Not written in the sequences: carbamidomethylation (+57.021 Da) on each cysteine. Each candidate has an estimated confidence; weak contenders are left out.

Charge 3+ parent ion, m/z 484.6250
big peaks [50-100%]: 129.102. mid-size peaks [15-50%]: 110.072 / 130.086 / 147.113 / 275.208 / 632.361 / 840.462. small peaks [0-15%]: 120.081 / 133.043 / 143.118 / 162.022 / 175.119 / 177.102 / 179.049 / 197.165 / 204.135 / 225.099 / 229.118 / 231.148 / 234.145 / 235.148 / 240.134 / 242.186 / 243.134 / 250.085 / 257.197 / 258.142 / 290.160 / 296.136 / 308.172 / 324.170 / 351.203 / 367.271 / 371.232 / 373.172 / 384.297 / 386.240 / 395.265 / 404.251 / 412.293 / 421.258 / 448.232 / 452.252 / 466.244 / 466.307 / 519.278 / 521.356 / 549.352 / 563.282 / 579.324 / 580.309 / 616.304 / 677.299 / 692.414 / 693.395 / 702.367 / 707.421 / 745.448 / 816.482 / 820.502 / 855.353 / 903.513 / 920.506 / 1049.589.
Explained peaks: 110.07 imm. H, 129.10 y1-18, 130.09 y1-17, 147.11 y1, 242.19 b2, 257.20 y2-18, 275.21 y2, 296.14 internal HSA, 308.17 y5-17^2+, 373.17 internal DEK, 384.30 a4, 386.24 y3-18, 395.27 b4-17, 404.25 y3, 412.29 b4, 421.26 internal LGIH, 519.28 y4, 521.36 a5, 549.35 b5, 632.36 y5, 707.42 b7, 745.45 y6, 816.48 y7, 820.50 b8, 903.51 y8
Putative peptide: KLGIHSALLDEKK (0.99)
Elemental formula: C65H114N18O19
Monoisotopic mass: 1450.8508 Da
Precursor mass error: +1.7 ppm
Matched intensity: 61%
Precursor neutral mass: 1450.853 Da

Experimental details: The specimen is from Homo sapiens. Sample conditions: strain: HEK293T; material: cells; method: Q Exactive, data-dependent MS/MS. Enzyme: trypsin. Method used for fragmentation: HCD.